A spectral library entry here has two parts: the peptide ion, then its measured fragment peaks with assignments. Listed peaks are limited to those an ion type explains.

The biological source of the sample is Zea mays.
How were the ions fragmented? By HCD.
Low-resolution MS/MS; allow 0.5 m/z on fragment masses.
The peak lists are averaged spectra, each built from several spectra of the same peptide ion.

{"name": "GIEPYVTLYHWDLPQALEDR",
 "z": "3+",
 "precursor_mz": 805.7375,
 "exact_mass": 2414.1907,
 "peak_list": [[136.01, 32, "Y immonium"], [143.11, 86, "a2"], [159.12, 8, "W immonium"], [171.11, 32, "b2"], [175.14, 23, "y1"], [290.22, 11, "y2"], [300.23, 8, "b3"], [532.38, 10, "y4"], [603.42, 21, "y5"], [690.58, 18, "y11^2"], [706.49, 8, "y17^3"], [731.43, 12, "y6"], [772.23, 15, "y12^2"], [828.56, 79, "y7"], [829.53, 18, "y7 isotope"], [879.20, 42, "y14^2"], [919.78, 7, "y15-H2O^2"], [928.79, 25, "y15^2"], [941.59, 32, "y8"], [1010.29, 27, "y16^2"], [1049.85, 7, "y17-H2O^2"], [1056.65, 32, "y9"], [1057.63, 14, "y9 isotope"], [1058.89, 100, "y17^2"], [1114.32, 19, "y18-H2O^2"], [1123.38, 9, "y18^2"], [1242.67, 53, "y10"], [1243.70, 22, "y10 isotope"], [1379.77, 34, "y11"], [1380.77, 16, "y11 isotope"], [1542.84, 20, "y12"], [1543.82, 11, "y12 isotope"]]}
Certainty: 0.99